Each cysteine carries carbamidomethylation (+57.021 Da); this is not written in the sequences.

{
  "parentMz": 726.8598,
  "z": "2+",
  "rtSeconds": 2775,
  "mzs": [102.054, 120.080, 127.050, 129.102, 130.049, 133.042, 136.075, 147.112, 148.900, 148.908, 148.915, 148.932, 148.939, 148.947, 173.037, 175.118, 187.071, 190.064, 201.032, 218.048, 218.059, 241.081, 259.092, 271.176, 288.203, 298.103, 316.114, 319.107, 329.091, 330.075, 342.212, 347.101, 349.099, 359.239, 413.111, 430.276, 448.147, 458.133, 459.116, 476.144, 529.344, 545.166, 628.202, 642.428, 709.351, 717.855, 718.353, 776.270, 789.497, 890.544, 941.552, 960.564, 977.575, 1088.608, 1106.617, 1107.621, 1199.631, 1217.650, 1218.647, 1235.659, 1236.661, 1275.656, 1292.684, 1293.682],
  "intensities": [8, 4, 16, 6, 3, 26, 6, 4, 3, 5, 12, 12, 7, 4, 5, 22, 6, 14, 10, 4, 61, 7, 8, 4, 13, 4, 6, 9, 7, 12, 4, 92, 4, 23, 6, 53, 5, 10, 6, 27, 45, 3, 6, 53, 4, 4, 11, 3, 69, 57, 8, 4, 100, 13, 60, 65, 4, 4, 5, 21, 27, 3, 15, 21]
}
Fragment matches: y1 +R = 175.118, y2 +L = 288.203, y3 +A = 359.239, y4 +A = 430.276, y5 +V = 529.344, y6 +L = 642.428, y7 +F = 789.497, y8 +T = 890.544, y9 +S = 977.575, y10 +E = 1106.617, y11 +E = 1235.659, y12 +G = 1292.684, b2 +CG = 218.059, b3 +E = 347.101, b4 +E = 476.144, y2-NH3 = 271.176, y3-NH3 = 342.212, y10-H2O = 1088.608, y11-H2O = 1217.650, y12-NH3 = 1275.656, b3-H2O = 329.091, b4-H2O = 458.133, b5-H2O = 545.166, a1 = 133.042, a2 = 190.064, a3 = 319.107, a4 = 448.147, prec-H2O(2+) = 717.855, prec-NH3(2+) = 718.353, internal-GE = 187.071, internal-EE-H2O = 241.081, internal-EE = 259.092, internal-GEE-H2O = 298.103, internal-GEE = 316.114, immonium E = 102.054, immonium F = 120.080, y10 isotope = 1107.621, y11-H2O isotope = 1218.647, y11 isotope = 1236.661, y12 isotope = 1293.682
Candidate peptides:
* CGEESTFLVAALR	99%
Modified residues: only the fixed ones
Molecular formula: C62H101N17O21S
Calculated monoisotopic mass: 1451.7079 Da
Precursor mass error: -1.9 ppm
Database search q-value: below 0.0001
Residues the ladder does not order: none

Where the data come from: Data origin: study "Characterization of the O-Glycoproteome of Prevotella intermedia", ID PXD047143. Sample organism: Prevotella intermedia ATCC 25611 = DSM 20706. Conditions of this sample: strain: ATCC 25611. Cleavage enzyme: trypsin. Instrument for these spectra: Orbitrap Fusion Lumos.